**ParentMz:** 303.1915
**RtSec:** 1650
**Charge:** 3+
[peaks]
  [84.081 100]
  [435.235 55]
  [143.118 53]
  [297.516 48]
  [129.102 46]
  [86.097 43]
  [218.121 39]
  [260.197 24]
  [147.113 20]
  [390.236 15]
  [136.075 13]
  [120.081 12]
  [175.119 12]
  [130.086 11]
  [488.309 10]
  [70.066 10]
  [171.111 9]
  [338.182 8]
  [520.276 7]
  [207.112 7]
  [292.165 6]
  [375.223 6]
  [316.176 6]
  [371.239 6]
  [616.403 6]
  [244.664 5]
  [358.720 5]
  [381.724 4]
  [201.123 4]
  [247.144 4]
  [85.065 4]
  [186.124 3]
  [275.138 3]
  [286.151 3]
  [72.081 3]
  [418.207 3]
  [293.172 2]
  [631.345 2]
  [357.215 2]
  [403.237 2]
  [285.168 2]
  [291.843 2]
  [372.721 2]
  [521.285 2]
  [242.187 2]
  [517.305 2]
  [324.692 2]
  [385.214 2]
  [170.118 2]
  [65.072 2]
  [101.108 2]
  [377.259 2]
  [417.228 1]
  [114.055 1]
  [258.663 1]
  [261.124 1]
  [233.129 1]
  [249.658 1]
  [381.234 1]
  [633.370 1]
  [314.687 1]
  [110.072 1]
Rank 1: KYKLDIK
Conf.: secure, 99%
Mods: none
Molecular formula: C43H74N10O11
Calculated mass: 906.5539 Da
Precursor error: -1.3 ppm
Bond coverage: 6 of 6
From protein: Heat shock 70 kDa protein 4 (HSPA4, P34932)
Taxon: Homo sapiens
Order not shown by the fragments: none
Peak assignments: [(84.081, "K-NH3 immonium"), (86.097, "L/I immonium"), (101.108, "a1"), (129.102, "y1-H2O"), (130.086, "y1-NH3"), (136.075, "Y immonium"), (147.113, "y1"), (242.187, "y2-H2O"), (258.663, "b4-NH3²⁺"), (260.197, "y2"), (275.138, "b2-NH3"), (292.165, "b2"), (297.516, "parent-NH3³⁺"), (316.176, "b5-NH3²⁺"), (324.692, "b5²⁺"), (357.215, "y3-H2O"), (372.721, "b6-NH3²⁺"), (375.223, "y3"), (381.234, "b6²⁺"), (381.724, "y6-NH3²⁺"), (390.236, "y6²⁺"), (403.237, "b3-NH3"), (488.309, "y4"), (520.276, "internal-YKLD"), (616.403, "y5"), (631.345, "b5-NH3")]

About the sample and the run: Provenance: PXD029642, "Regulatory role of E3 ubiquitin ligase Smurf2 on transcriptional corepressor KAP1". The specimen is from Homo sapiens. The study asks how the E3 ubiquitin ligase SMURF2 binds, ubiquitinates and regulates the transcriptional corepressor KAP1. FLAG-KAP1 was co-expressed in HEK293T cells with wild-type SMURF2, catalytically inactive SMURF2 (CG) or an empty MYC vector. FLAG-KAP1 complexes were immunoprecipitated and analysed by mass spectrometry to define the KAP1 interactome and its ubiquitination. Experimental condition: strain: HEK293T; material: cells; genotype: FLAG-KAP1 overexpression. Peptides were produced with trypsin as the protease. Mass spectrometer: Q Exactive. Fragmentation method: HCD.